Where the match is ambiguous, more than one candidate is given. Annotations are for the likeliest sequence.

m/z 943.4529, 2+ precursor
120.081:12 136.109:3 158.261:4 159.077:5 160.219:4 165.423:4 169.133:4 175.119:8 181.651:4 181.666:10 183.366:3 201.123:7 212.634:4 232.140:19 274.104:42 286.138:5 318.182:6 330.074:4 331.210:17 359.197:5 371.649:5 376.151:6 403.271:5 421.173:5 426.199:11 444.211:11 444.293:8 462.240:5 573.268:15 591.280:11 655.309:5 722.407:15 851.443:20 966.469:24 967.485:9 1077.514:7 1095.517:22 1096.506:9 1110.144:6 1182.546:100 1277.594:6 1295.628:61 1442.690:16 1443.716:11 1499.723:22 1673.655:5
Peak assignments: y1 = 175.119; y2 = 232.140; y3 = 331.210; y4 = 444.293; y6 = 722.407; y7 = 851.443; y8 = 966.469; y9 = 1095.517; y10 = 1182.546; y11 = 1295.628; y12 = 1442.690; y13 = 1499.723; b2 = 159.077; b3 = 274.104; b5 = 444.211; b6 = 591.280; y9-H2O = 1077.514; b5-H2O = 426.199; b6-H2O = 573.268; internal-LS = 201.123; internal-GDL = 286.138; internal-LGF = 318.182; immonium F = 120.081
Sequence: TGDLGFLSEDEMFIVGR, confident, 99%
Mods: none; Formula: C83H128N20O28S; Error: -0.8 ppm; Matched intensity: 79%; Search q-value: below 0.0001; Observed mass: 1884.891 Da

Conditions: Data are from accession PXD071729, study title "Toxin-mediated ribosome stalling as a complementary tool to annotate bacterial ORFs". Sample organism: Mycobacterium tuberculosis H37Rv. The digest was prepared with trypsin. Measured on Orbitrap Eclipse.